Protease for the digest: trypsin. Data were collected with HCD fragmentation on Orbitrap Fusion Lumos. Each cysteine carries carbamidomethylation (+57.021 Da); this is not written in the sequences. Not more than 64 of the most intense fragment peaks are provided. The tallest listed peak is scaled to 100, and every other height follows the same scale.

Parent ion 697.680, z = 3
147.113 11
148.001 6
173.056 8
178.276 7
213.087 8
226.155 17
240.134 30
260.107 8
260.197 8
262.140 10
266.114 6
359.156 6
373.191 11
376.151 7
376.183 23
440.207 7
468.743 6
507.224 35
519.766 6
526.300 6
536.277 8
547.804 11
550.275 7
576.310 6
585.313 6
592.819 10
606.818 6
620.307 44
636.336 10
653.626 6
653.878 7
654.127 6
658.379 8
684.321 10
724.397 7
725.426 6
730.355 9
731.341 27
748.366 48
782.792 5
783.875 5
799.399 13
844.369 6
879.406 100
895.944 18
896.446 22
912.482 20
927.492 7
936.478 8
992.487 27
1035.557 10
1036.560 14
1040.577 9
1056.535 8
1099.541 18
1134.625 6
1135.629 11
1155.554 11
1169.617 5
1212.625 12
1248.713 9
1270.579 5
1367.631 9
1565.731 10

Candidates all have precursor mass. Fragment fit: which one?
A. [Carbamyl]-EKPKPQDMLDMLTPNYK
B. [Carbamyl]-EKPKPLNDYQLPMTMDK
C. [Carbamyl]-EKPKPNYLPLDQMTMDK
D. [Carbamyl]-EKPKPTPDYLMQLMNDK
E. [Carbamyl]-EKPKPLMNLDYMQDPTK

D
The b and y ion matches total 5 for A, 7 for B, 7 for C, 24 for D and 6 for E.

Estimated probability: 85%
Fragment annotation: 147.113 y1 | 173.056 b1 | 213.087 internal-PD | 226.155 internal-KP | 260.107 internal-MQ | 262.140 y2 | 359.156 y3-NH3 | 373.191 internal-LMQ | 376.151 internal-PDY | 376.183 y3 | 440.207 y7++ | 468.743 b8++ | 507.224 y4 | 526.300 b4 | 550.275 b9++ | 606.818 b10++ | 620.307 y5 | 636.336 internal-PKPTPD | 684.321 y11++ | 724.397 b6 | 730.355 y6-H2O | 731.341 y6-NH3 | 748.366 y6 | 879.406 y7 | 895.944 y15++ | 896.446 y15++ iso1 | 936.478 b8 | 992.487 y8 | 1099.541 b9 | 1155.554 y9 | 1212.625 b10 | 1270.579 y10 | 1367.631 y11 | 1565.731 y13